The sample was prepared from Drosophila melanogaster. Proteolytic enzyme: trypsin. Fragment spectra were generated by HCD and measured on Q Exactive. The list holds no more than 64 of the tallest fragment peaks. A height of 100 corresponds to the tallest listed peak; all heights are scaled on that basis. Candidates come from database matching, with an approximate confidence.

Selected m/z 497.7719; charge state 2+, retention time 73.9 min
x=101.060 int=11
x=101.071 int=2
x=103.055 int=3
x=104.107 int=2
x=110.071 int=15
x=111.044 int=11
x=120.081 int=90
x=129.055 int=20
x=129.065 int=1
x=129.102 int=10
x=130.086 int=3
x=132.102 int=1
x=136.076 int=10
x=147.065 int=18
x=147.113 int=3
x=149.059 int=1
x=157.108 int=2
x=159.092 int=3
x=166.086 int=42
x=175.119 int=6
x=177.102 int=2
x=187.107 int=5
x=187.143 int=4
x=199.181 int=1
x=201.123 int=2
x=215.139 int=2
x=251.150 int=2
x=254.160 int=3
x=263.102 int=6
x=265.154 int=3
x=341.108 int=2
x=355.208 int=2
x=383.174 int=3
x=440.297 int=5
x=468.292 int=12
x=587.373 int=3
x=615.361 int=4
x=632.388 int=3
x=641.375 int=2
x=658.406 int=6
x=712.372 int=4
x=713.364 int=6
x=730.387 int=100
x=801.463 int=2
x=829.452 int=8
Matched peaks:
166.086,y1
265.154,y2
254.160,b2
355.208,b3
468.292,b4
615.361,b5
730.387,b6
829.452,b7
712.372,b6-H2O
713.364,b6-NH3
440.297,a4
801.463,a7
187.143,int(TI-CO)
215.139,int(TI)
263.102,int(FD)
120.081,F immonium
Candidates, best first:
* RPTIFDVF (confident, 99%)
Modified residues: none | Chemical formula: C48H71N11O12 | Mass error: +0.9 ppm | Protein: LD22662p (SNF4Agamma, Q9VDD2) | Protein's organism: Drosophila melanogaster | Peptide ends: one end was not made by the enzyme | Order not fixed by the main ion series: R1-P2